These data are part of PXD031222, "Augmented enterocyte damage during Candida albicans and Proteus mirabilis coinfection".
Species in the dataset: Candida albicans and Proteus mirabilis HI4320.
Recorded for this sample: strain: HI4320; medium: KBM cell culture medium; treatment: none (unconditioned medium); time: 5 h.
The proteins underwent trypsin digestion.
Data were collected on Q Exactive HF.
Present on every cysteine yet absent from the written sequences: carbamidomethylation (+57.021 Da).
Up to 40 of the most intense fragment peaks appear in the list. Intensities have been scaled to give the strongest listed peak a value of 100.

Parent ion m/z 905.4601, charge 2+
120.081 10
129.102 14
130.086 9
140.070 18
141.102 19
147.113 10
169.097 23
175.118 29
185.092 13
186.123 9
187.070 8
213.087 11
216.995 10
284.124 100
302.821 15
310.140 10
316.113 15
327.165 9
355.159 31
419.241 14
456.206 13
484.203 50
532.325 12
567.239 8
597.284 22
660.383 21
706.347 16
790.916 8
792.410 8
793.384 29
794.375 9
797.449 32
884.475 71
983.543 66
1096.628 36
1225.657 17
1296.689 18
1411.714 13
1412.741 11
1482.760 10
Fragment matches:
175.118 → y1
419.241 → y3
532.325 → y4
660.383 → y5
797.449 → y6
884.475 → y7
983.543 → y8
1096.628 → y9
1225.657 → y10
1296.689 → y11
1411.714 → y12
1482.760 → y13
213.087 → b2-H2O
310.140 → b3-H2O
567.239 → b6-H2O
141.102 → int(PA-CO)
169.097 → int(PA)
187.070 → int(AD)
284.124 → int(PAD)
316.113 → int(DAE)
355.159 → int(PADA)
484.203 → int(PADAE)
597.284 → int(PADAEI)
ID: ETPADAEIVSHQLMLR (0.99)
Mods: none | Monoisotopic mass: 1808.9091 Da | Precursor mass error: -1.9 ppm | Matched intensity: 75% | Bond coverage: 12 of 15 | Taxon: Proteus mirabilis | Stretches of unproven order: E1-P3, M14-L15